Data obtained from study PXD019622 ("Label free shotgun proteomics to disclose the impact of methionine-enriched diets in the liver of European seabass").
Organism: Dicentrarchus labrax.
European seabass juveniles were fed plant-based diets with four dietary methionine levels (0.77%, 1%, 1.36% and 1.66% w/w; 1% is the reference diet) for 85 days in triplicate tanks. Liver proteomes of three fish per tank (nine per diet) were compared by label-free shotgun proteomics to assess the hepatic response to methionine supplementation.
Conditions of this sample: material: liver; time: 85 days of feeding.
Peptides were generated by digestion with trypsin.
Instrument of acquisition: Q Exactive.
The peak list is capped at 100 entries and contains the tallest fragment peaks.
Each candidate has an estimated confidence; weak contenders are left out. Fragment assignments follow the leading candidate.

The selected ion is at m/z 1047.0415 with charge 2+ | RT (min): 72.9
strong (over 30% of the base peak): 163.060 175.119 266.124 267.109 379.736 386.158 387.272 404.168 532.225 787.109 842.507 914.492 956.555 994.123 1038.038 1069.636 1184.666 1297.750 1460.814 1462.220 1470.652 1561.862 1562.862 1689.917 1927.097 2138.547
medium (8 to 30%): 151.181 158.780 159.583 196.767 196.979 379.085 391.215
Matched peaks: y1 (175.119), y3 (387.272), y8 (842.507), y9 (956.555), y10 (1069.636), y11 (1184.666), y12 (1297.750), y13 (1460.814), y14 (1561.862), y15 (1689.917), b2 (267.109), b3 (404.168), b4 (532.225), b3-H2O (386.158), p-H2O++ (1038.038), internal HQ (266.124), y14 iso1 (1562.862)
Potential peptides:
1. EHHQTYLDLNPTTGVIVR, probability 99%
Modifications: none
Intensity explained: 68%
Backbone bonds with an ion: 11 of 17
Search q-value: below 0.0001
Source protein: Lysosome membrane protein 2 (LOC127370461, A0A8C4F2D3)
Species: Dicentrarchus labrax
Precursor neutral mass: 2092.068 Da
Stretches of unproven order: E1-H2, P11-V15, I16-V17